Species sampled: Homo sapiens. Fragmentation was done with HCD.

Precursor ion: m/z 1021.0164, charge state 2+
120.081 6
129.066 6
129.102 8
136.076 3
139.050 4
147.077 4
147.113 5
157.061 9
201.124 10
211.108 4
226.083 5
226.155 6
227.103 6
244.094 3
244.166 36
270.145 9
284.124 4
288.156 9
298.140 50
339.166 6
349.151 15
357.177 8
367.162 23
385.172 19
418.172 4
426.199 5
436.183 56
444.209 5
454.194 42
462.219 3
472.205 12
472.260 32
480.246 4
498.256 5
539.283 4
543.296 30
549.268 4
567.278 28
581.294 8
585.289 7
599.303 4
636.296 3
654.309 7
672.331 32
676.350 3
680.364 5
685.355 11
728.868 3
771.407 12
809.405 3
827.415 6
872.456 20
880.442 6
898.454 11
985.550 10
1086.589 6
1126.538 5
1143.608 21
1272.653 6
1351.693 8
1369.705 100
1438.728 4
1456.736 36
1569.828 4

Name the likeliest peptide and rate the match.
(-17.03)-QVSSSLSPEGTLTVEAPMPK 99%

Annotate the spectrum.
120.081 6 unknown
129.066 6 unknown
129.102 8 y_1-H2O+
136.076 3 unknown
139.050 4 unknown
147.077 4 unknown
147.113 5 y_1+
157.061 9 unknown
201.124 10 SL internal
211.108 4 b_2+
226.083 5 unknown
226.155 6 y_2-H2O+
227.103 6 PE internal
244.094 3 unknown
244.166 36 y_2+
270.145 9 a_3+
284.124 4 PEG internal
288.156 9 SSL internal
298.140 50 b_3+
339.166 6 unknown
349.151 15 unknown
357.177 8 a_4+
367.162 23 b_4-H2O+
385.172 19 b_4+
418.172 4 unknown
426.199 5 unknown
436.183 56 unknown
444.209 5 a_5+
454.194 42 b_5-H2O+
462.219 3 unknown
472.205 12 b_5+
472.260 32 y_4+
480.246 4 unknown
498.256 5 PEGTL internal
539.283 4 unknown
543.296 30 y_5+
549.268 4 unknown
567.278 28 b_6-H2O+
581.294 8 unknown
585.289 7 b_6+
599.303 4 PEGTLT internal
636.296 3 unknown
654.309 7 b_7-H2O+
672.331 32 unknown
676.350 3 y_13-H2O++
680.364 5 unknown
685.355 11 y_13++
728.868 3 y_14++
771.407 12 y_7+
809.405 3 unknown
827.415 6 unknown
872.456 20 y_8+
880.442 6 unknown
898.454 11 unknown
985.550 10 unknown
1086.589 6 y_10+
1126.538 5 unknown
1143.608 21 y_11+
1272.653 6 y_12+
1351.693 8 unknown
1369.705 100 unknown
1438.728 4 y_14-H2O+
1456.736 36 y_14+
1569.828 4 y_15+